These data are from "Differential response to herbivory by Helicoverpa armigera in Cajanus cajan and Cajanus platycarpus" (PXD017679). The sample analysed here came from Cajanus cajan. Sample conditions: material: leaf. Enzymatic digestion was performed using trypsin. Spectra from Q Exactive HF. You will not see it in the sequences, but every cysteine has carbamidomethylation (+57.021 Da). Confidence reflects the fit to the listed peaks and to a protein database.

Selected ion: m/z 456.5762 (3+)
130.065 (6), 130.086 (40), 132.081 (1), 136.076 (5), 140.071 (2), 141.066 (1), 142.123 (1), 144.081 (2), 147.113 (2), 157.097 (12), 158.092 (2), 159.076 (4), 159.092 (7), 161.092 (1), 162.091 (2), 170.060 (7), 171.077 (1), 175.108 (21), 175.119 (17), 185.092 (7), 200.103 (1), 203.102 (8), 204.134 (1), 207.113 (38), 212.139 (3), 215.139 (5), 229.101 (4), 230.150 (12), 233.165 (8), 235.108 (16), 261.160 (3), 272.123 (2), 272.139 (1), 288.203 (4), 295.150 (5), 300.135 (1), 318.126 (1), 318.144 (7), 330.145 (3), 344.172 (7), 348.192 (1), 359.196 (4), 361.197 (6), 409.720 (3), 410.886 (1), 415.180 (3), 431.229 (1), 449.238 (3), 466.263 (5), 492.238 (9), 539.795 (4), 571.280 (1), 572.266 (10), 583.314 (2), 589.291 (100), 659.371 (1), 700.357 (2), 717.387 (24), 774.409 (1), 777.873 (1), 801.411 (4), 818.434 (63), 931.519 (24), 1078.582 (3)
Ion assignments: y1 at 175.119; y2 at 361.197; y3 at 492.238; y4 at 589.291; y4^2 at 295.150; y5 at 717.387; y5^2 at 359.196; y6 at 818.434; y6^2 at 409.720; y7 at 931.519; y7^2 at 466.263; y8 at 1078.582; y8^2 at 539.795; y9^2 at 583.314; b2 at 203.102; y1-NH3 at 158.092; y2-NH3 at 344.172; y4-H2O at 571.280; y4-NH3 at 572.266; y5-NH3 at 700.357; y6-NH3 at 801.411; b2-H2O at 185.092; b3-H2O at 272.123; a2 at 175.108; SF-CO internal at 207.113; TK-H2O internal at 212.139; IT internal at 215.139; PM internal at 229.101; TK internal at 230.150; FI-CO internal at 233.165; SF internal at 235.108; FI internal at 261.160; MW internal at 318.126; SFI internal at 348.192; PMW internal at 415.180; TSFI internal at 449.238; immonium W at 159.092
Proposed peptides:
1. TTSFITKPMWR - 0.99
PTMs: none
Formula: C63H98N16O16S
Monoisotopic mass: 1366.7067 Da
Intensity explained: 80%